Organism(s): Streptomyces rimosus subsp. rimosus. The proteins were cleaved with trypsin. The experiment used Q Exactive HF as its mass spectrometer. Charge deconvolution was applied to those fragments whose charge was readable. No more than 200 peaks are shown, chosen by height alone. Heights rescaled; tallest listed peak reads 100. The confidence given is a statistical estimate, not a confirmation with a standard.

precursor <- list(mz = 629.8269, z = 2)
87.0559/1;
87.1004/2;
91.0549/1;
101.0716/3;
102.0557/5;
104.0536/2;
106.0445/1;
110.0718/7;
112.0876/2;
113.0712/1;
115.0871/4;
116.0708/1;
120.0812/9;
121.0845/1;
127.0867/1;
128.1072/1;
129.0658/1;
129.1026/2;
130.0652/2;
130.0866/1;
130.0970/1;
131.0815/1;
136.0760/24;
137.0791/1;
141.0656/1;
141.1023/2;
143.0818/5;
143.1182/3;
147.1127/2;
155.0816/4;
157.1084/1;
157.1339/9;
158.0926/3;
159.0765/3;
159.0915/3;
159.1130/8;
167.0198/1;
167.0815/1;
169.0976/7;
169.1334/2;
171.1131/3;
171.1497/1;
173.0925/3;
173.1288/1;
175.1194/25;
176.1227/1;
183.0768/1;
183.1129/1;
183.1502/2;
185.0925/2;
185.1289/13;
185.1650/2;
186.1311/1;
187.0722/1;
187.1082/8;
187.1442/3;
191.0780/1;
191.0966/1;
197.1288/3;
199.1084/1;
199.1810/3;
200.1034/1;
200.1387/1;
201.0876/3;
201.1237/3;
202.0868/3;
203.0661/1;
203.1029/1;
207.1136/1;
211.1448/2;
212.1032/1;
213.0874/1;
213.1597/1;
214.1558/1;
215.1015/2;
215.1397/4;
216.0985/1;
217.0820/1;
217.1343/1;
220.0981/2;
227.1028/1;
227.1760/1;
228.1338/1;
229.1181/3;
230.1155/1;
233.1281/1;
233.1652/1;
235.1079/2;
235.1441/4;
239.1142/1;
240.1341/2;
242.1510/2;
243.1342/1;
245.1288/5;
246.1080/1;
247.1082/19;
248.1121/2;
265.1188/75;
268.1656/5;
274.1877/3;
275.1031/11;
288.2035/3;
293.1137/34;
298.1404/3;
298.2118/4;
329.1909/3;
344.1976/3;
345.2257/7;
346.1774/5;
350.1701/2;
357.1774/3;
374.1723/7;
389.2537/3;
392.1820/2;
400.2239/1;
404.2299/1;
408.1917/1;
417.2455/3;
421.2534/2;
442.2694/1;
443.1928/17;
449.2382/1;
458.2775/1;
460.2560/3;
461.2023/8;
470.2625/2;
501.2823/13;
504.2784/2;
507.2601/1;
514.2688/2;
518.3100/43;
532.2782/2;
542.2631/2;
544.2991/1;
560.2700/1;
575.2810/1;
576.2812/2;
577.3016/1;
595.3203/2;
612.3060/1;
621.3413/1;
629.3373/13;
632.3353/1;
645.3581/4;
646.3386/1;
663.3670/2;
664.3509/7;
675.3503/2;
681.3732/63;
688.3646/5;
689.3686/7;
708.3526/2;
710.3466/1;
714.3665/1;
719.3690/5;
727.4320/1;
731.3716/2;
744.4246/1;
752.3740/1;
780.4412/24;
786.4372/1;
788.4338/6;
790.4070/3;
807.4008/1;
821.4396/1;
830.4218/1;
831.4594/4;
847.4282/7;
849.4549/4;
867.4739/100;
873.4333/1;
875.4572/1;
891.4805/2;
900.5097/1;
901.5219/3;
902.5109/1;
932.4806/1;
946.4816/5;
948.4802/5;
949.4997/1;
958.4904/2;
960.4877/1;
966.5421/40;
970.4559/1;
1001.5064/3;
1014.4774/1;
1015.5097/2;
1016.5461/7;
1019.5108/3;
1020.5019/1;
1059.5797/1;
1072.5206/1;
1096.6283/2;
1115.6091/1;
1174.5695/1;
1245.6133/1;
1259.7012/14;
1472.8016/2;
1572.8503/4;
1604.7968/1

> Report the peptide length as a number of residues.
10 residues.

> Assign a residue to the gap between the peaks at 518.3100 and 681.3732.
A gap of 163.0632 fits tyrosine (Y), residue mass 163.0633.

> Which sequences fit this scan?
1) EYVSVYPFVR	very high

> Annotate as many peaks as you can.
175.1194 = y1; 274.1877 = y2; 421.2534 = y3; 518.3100 = y4; 681.3732 = y5; 780.4412 = y6; 867.4739 = y7; 966.5421 = y8; 293.1137 = b2; 392.1820 = b3; 157.1084 = y1-H2O; 158.0926 = y1-NH3; 404.2299 = y3-NH3; 501.2823 = y4-NH3; 664.3509 = y5-NH3; 849.4549 = y7-H2O; 275.1031 = b2-H2O; 374.1723 = b3-H2O; 461.2023 = b4-H2O; 560.2700 = b5-H2O; 102.0557 = a1; 265.1188 = a2; 159.1130 = internal-VS-CO; 169.0976 = internal-VS-H2O; 187.1082 = internal-VS; 217.1343 = internal-PF-CO; 245.1288 = internal-PF; 344.1976 = internal-PFV; 350.1701 = internal-YVS; 408.1917 = internal-YPF; 449.2382 = internal-YVSV; 507.2601 = internal-VYPF; 112.0876 = imm. R-NH3; 120.0812 = imm. F; 136.0760 = imm. Y; 121.0845 = imm. F isotope; 137.0791 = imm. Y isotope; 176.1227 = y1 isotope

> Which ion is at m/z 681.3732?
Identity of m/z 681.3732: y5 - the last 5 residues (YPFVR), charge 1+.

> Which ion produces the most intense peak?
The ion y7 gives the peak at m/z 867.4739; it corresponds to the last 7 residues (SVYPFVR), charge 1+.

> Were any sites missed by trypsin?
Zero missed sites.